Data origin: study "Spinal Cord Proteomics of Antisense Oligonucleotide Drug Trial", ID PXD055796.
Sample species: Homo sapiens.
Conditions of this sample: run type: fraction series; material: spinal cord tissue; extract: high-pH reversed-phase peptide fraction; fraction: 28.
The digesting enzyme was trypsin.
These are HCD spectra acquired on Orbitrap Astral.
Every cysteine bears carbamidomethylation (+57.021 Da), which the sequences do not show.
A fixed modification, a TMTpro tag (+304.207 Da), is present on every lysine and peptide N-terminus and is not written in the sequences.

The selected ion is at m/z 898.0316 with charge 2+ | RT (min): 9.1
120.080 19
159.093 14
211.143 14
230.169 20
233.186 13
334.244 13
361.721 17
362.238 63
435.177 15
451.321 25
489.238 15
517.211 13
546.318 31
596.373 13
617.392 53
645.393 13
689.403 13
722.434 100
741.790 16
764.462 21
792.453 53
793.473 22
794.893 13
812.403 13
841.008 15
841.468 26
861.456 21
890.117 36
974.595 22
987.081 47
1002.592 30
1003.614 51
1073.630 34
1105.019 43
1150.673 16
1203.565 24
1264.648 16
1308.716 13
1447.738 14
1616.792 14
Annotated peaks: 120.080 = imm F, 211.143 = internal-PL, 334.244 = a1, 362.238 = b1, 451.321 = y1, 546.318 = b3, 617.392 = a4, 645.393 = b4, 722.434 = y4, 764.462 = a5, 792.453 = b5, 793.473 = y5, 974.595 = a7, 1002.592 = b7, 1003.614 = y7, 1073.630 = b8, 1150.673 = y8
Likeliest peptide: GPSVFPLAPSSK (99%)
Mods: only the fixed ones | Elemental formula: C71[13C]14H137N15[15N]4O22 | Theoretical neutral mass: 1794.0537 Da | Error: -2.8 ppm | Bond coverage: 7 of 11 | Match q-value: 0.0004